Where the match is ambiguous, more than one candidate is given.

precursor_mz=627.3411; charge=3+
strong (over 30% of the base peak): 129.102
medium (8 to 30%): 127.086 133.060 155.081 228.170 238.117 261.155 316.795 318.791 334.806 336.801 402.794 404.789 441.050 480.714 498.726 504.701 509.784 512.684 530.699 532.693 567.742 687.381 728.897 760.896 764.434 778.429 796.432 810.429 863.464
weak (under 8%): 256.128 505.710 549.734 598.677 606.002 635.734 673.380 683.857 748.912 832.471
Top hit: GPTQEFKKRTTVM[Oxidation]VKN - highly likely
Formula: C81H138N24O25S; Monoisotopic mass: 1878.9986 Da; Share of listed intensity explained: 27%; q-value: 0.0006; Protein: Alpha-2-macroglobulin (A2M, P01023); Precursor neutral mass: 1879.001 Da
Peaks accounted for: y1 133.060, y2 261.155, y12²⁺ 748.912, y14²⁺ 863.464, b2 155.081, b3 256.128, b12²⁺ 687.381, b13²⁺ 760.896, b14²⁺ 810.429, b3-H2O 238.117, a2 127.086, precursor-CH4SO³⁺ 606.002

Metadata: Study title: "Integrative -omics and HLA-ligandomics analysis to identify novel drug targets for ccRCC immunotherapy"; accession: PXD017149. Species: Homo sapiens. Sample details: material: tumor tissue; clinical group: clear cell renal cell carcinoma; extract: HLA class II peptides (Tü39 and L243 immunoprecipitation). Which protease was used? None; the peptides were measured undigested. Fragment spectra were generated by HCD and measured on LTQ Orbitrap.